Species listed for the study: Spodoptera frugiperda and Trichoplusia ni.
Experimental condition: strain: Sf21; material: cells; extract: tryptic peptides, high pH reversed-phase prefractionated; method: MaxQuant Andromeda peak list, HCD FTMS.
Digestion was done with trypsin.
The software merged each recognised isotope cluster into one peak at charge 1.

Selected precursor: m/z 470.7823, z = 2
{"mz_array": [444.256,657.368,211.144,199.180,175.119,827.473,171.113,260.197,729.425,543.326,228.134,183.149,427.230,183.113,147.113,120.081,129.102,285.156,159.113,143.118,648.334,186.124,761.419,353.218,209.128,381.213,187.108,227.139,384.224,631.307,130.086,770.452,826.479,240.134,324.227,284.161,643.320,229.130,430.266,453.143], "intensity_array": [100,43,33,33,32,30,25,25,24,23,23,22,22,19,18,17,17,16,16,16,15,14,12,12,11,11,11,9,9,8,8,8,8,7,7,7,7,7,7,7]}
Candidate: LGLNVPTAR
How sure: near certain, 99%
Modified residues: none
Backbone bonds with an ion: 6 of 8
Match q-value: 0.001
Protein match: Dredd (A0A142J2X8)
Protein positions: 115-123
Species: Spodoptera frugiperda
Neutral mass: 939.550 Da
Peaks accounted for: 143.118 is a2 | 171.113 is b2 | 175.119 is y1 | 228.134 is internal-LN | 229.130 is y2-NH3 | 285.156 is internal-GLN | 381.213 is b4-NH3 | 384.224 is internal-GLNV | 427.230 is y4-NH3 | 444.256 is y4 | 543.326 is y5 | 657.368 is y6 | 770.452 is y7 | 827.473 is y8